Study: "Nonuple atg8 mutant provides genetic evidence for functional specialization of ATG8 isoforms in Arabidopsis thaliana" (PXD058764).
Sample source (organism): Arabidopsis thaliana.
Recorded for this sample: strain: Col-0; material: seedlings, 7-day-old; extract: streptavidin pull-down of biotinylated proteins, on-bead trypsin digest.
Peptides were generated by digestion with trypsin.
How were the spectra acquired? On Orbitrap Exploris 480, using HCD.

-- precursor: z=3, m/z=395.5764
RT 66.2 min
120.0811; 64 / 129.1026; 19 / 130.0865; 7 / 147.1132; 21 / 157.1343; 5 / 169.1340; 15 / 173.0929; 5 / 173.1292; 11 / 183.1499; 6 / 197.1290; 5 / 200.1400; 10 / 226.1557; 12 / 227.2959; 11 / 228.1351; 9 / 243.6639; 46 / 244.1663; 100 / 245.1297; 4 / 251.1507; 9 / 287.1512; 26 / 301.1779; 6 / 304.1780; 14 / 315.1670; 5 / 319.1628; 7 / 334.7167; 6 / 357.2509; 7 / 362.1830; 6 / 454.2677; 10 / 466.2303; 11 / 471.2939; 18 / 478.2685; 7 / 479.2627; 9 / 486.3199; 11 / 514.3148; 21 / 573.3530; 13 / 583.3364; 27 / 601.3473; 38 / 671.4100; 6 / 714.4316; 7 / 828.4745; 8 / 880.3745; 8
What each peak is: 147.1132 (y1); 244.1663 (y2); 357.2509 (y3); 471.2939 (y4); 671.4100 (y6); 304.1780 (b2); 514.3148 (b4); 601.3473 (b5); 301.1779 (b5(2+)); 714.4316 (b6); 828.4745 (b7); 129.1026 (y1-18); 130.0865 (y1-17); 226.1557 (y2-18); 454.2677 (y4-17); 287.1512 (b2-17); 583.3364 (b5-18); 486.3199 (a4); 573.3530 (a5); 200.1400 (int(LN-28)); 228.1351 (int(LN)); 315.1670 (int(SLN)); 120.0811 (imm F)
Likeliest peptide: FRPLSLNIPK (near certain)
Mods: none; Molecular formula: C56H93N15O13; Monoisotopic mass: 1183.7077 Da; Precursor error: -0.3 ppm; Share of listed intensity explained: 73%; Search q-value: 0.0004; Measured neutral mass: 1183.707 Da